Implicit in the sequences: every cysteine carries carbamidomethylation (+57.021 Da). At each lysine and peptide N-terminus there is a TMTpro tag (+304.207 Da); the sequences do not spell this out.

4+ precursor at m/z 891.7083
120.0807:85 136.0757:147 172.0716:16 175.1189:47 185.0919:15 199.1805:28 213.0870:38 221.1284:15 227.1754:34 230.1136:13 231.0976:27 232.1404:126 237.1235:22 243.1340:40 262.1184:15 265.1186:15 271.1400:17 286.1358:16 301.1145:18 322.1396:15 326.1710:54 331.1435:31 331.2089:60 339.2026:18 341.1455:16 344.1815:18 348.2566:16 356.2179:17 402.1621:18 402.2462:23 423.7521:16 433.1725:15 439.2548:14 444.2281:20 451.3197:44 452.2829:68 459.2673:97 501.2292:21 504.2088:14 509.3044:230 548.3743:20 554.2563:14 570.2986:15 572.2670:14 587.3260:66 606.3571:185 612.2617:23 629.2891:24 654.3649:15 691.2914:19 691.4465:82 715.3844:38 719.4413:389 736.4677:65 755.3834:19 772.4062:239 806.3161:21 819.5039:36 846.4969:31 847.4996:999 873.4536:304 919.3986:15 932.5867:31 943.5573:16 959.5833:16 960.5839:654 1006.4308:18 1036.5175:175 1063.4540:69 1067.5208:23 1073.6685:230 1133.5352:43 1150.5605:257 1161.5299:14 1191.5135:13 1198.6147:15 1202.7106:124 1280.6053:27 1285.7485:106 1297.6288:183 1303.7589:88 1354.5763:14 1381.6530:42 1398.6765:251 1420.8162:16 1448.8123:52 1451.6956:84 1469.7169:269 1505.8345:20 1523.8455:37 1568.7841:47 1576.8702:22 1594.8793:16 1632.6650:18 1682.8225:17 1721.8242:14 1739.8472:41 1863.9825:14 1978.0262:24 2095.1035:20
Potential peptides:
1) FGPLQILETYGATEGNVATFNYTGQQGAVGR (0.99)
Mods: only the fixed ones
Precursor mass error: +0.7 ppm
Matched intensity: 90%
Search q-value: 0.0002
Protein: long-chain-fatty-acid--CoA ligase (Slc27a3, A6J6L8)
Species: Rattus norvegicus
Observed mass: 3562.804 Da
Residues the ladder does not order: Y10-G11, T13-E14
Ion assignments: immonium F 120.0807 | immonium Y 136.0757 | internal GN 172.0716 | y1 175.1189 | internal IL-28 199.1805 | internal ET-18 213.0870 | internal IL 227.1754 | internal GAT 230.1136 | internal ET 231.0976 | y2 232.1404 | internal TY-28 237.1235 | internal LE 243.1340 | internal FN 262.1184 | internal TY 265.1186 | internal GNV 271.1400 | internal EGN 301.1145 | internal TYG 322.1396 | internal LET-18 326.1710 | y3 331.2089 | internal PLQ 339.2026 | internal LET 344.1815 | internal ILE 356.2179 | internal TEGN 402.1621 | y4 402.2462 | b1 452.2829 | y5 459.2673 | b2 509.3044 | y6-17 570.2986 | y6 587.3260 | b3 606.3571 | a4 691.4465 | y7 715.3844 | b4 719.4413 | y8-17 755.3834 | y8 772.4062 | a5 819.5039 | b5 847.4996 | y9 873.4536 | a6 932.5867 | b6-17 943.5573 | b6 960.5839 | y10 1036.5175 | b7 1073.6685 | y11-17 1133.5352 | y11 1150.5605 | b8 1202.7106 | y12-17 1280.6053 | b9-18 1285.7485 | y12 1297.6288 | b9 1303.7589 | y13-17 1381.6530 | y13 1398.6765 | b10-18 1448.8123 | y14-18 1451.6956 | y14 1469.7169 | b11-18 1505.8345 | b11 1523.8455 | y15 1568.7841 | b12-18 1576.8702 | b12 1594.8793 | y16 1682.8225 | y17-18 1721.8242 | y17 1739.8472 | b15-18 1863.9825 | b16-18 1978.0262 | b17 2095.1035

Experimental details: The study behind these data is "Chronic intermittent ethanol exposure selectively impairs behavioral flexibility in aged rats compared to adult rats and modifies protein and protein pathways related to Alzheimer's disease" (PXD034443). The sample under study is from Rattus norvegicus. Sample conditions: material: hippocampus; time: young adult (8 weeks old at start); tmt mix: ethanol gavage and water gavage rats; fraction: 13. The protease used was trypsin. Acquisition was done on Q Exactive HF.